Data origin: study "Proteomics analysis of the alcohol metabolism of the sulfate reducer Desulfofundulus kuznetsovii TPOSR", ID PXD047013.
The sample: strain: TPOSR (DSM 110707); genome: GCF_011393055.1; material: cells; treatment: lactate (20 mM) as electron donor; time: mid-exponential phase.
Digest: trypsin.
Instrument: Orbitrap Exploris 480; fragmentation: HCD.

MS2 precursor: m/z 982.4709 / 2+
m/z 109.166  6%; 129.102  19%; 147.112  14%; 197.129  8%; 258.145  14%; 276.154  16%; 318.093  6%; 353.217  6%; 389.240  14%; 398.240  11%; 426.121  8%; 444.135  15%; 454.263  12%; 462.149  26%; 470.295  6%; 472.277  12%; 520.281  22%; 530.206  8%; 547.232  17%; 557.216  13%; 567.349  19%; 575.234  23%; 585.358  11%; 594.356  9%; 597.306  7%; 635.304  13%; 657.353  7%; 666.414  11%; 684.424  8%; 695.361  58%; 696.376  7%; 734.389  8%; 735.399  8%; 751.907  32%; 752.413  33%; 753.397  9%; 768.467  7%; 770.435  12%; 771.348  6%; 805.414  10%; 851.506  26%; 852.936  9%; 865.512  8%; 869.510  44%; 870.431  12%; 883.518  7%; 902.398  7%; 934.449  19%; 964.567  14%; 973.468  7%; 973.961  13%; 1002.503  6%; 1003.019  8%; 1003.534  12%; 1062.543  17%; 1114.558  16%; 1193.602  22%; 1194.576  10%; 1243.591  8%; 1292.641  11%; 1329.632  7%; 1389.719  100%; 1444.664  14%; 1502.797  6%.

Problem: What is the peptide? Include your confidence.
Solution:
#1 GSDSDLPVMKEAVDMLEK - 99%

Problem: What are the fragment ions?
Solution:
129.102,y1-H2O
147.112,y1
197.129,PV internal
258.145,y2-H2O
276.154,y2
318.093,DSD internal
389.240,y3
444.135,b5-H2O
462.149,b5
520.281,y4
557.216,b6-H2O
575.234,b6
597.306,y10++
635.304,y5
695.361,y12++
734.389,y6
751.907,y13++
752.413,y13++ isotope
771.348,b8
805.414,y7
852.936,y15++
902.398,b9
934.449,y8
973.468,parent-H2O++
973.961,parent-NH3++
1062.543,y9
1193.602,y10
1292.641,y11
1329.632,b13
1389.719,y12
1444.664,b14
1502.797,y13

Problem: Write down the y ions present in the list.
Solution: y1, y2, y3, y4, y5, y6, y7, y8, y9, y10, y11, y12, y13 and y15.